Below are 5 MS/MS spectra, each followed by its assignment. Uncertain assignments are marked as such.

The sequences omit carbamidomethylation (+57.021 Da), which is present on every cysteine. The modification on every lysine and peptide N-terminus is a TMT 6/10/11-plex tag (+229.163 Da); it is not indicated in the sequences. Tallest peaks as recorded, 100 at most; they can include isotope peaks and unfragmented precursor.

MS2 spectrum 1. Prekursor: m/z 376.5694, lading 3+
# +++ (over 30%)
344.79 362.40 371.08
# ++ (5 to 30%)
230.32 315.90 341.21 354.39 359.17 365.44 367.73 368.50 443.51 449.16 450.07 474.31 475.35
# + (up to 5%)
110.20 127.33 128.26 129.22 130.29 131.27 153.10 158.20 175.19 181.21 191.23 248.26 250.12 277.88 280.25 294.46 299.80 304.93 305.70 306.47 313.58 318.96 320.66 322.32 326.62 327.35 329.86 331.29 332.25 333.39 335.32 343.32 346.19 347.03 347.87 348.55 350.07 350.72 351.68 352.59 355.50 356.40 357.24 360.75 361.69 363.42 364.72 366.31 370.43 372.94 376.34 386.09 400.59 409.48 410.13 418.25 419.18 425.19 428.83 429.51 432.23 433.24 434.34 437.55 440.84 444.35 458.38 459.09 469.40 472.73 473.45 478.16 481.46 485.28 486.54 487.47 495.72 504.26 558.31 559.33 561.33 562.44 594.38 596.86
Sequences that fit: no peptide assigned

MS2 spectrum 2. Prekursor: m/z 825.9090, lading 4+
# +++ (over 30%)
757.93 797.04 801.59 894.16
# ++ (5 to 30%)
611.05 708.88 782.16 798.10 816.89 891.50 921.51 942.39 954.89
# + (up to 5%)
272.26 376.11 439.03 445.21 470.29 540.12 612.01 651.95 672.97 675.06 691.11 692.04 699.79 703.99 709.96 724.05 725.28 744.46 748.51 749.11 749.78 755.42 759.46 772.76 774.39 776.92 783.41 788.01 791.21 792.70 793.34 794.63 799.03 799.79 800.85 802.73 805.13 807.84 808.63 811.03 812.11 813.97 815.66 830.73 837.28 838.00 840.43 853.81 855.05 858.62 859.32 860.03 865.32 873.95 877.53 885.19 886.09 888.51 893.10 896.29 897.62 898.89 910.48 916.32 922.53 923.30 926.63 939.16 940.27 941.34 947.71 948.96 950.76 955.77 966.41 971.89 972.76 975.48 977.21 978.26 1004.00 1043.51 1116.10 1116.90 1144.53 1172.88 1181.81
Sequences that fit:
  FAELPEFRPEEVLPS[Phospho]PTLQSLATS[Phospho]PR: 0.70
  FAELPEFRPEEVLPSPT[Phospho]LQSLATS[Phospho]PR: 0.05
  FAELPEFRPEEVLPS[Phospho]PTLQSLAT[Phospho]SPR: 0.05
Peak annotations, taking the likeliest candidate: y3 = 439.03 | y4 = 540.12 | y5 = 611.05 | y5 isotope = 612.01 | y13-H3PO4^2+ = 708.88 | y13^2+ = 757.93 | precursor-H3PO4^4+ = 801.59 | b12^2+ = 837.28 | b13^2+ = 894.16 | b6 = 916.32 | y8 = 939.16 | y8 isotope = 940.27 | b14^2+ = 942.39

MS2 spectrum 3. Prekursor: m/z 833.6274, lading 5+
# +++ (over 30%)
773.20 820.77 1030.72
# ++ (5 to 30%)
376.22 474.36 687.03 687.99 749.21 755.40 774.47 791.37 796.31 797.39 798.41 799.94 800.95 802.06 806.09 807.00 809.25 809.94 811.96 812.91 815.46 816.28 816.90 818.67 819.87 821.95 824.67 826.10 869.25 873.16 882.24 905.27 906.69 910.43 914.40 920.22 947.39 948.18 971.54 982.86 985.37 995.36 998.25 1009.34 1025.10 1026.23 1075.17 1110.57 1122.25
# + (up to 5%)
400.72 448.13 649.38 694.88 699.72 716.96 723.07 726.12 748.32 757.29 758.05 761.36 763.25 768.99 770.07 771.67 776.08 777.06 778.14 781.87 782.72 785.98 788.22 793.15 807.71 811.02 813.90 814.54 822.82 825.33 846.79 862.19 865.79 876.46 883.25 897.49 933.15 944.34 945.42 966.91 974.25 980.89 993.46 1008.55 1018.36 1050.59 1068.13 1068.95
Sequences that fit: none found

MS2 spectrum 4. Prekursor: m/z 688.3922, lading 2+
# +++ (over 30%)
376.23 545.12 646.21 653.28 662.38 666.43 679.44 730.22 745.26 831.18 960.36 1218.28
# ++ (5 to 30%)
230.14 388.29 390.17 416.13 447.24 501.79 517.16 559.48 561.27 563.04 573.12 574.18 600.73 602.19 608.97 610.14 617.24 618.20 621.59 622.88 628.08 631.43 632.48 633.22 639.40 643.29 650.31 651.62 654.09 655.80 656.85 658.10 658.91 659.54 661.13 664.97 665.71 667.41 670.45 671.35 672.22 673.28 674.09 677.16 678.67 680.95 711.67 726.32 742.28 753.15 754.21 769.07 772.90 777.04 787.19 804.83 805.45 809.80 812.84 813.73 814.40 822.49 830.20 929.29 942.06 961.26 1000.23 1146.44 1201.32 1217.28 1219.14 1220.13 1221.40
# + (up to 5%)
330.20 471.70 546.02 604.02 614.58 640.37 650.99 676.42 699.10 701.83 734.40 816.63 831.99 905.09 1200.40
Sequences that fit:
  WETPWAK: 0.80
Peak annotations: y1 = 376.23 | b1 = 416.13 | y2 = 447.24 | a2 = 517.16 | b2 = 545.12 | b2 isotope = 546.02 | b3-H2O = 628.08 | y3 = 633.22 | b3 = 646.21 | precursor-H2O^2+ = 679.44 | y4 = 730.22 | y5-NH3 = 814.40 | y5 = 831.18 | y5 isotope = 831.99 | b5 = 929.29 | y6 = 960.36 | y6 isotope = 961.26 | b6 = 1000.23

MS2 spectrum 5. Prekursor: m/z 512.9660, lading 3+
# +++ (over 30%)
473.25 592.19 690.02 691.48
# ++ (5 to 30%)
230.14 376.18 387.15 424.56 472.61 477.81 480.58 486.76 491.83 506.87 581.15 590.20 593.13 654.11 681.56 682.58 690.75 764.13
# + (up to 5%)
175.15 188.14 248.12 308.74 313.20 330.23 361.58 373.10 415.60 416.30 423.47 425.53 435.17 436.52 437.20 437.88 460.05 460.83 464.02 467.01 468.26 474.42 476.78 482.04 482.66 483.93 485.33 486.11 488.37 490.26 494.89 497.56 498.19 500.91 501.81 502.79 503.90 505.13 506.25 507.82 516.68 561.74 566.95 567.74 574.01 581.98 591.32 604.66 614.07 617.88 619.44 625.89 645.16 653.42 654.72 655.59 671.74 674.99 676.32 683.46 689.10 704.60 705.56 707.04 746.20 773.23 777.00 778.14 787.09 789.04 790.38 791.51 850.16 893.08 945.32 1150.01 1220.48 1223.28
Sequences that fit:
  GKEGDSEK: 0.85
Precursor error: -0.1 ppm
Peak annotations: y1 = 376.18 | b3^2+ = 387.15 | b4^2+ = 415.60 | b5^2+ = 473.25 | precursor-H2O^3+ = 506.87 | b7^2+ = 581.15 | y3 = 592.19 | y3 isotope = 593.13 | y5 = 764.13

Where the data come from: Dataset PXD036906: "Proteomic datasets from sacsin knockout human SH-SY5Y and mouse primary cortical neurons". Sample source (organism): Mus musculus. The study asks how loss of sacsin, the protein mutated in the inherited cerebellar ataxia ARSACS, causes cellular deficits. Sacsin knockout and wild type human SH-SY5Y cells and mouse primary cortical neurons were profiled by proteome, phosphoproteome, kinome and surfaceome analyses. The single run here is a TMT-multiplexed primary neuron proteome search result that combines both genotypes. The proteins had been digested by trypsin. The experiment used CID for fragmentation. MS2 resolution: low (0.5 m/z tolerance).